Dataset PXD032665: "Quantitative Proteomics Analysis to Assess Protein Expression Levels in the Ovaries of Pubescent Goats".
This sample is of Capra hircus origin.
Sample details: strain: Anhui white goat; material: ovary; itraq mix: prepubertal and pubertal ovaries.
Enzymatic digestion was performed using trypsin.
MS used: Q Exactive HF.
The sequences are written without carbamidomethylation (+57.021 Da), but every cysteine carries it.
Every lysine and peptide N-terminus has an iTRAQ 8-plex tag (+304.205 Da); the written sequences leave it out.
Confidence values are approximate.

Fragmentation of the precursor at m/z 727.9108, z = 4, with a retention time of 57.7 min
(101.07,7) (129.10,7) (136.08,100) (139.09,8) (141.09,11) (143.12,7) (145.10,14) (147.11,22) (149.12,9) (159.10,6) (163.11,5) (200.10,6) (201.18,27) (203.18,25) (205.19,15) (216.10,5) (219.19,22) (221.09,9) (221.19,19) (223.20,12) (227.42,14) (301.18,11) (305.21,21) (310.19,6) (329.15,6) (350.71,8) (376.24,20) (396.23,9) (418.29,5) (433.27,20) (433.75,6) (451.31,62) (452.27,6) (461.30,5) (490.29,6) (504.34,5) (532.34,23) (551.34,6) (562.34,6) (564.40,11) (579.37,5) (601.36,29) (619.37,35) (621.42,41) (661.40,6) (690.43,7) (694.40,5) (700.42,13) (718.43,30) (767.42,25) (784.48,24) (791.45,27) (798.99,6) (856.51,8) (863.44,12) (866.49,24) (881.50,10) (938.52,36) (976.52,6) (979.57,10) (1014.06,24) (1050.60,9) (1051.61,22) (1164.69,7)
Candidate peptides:
1. FVSEVLAAQEAQSQLLVPDQK: almost certain
Mods: only the fixed ones
Elemental formula: C116[13C]14H214N32[15N]2O40
Error: -0.9 ppm
Intensity explained: 22%
Bonds covered: 10 of 20
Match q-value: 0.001
From protein: Inositol polyphosphate 5-phosphatase OCRL (OCRL, A0A452EJJ3)
Position in protein: 107-127
Protein's organism: Capra hircus
Residues the ladder does not order: S3-E4, A8-V17
Interpreted peaks: 451.31 [y1], 579.37 [y2], 694.40 [y3], 791.45 [y4], 396.23 [y4++], 452.27 [b1], 551.34 [b2], 767.42 [b4], 866.49 [b5], 979.57 [b6], 1050.60 [b7], 562.34 [y2-NH3], 101.07 [imm Q], 305.21 [intact tag]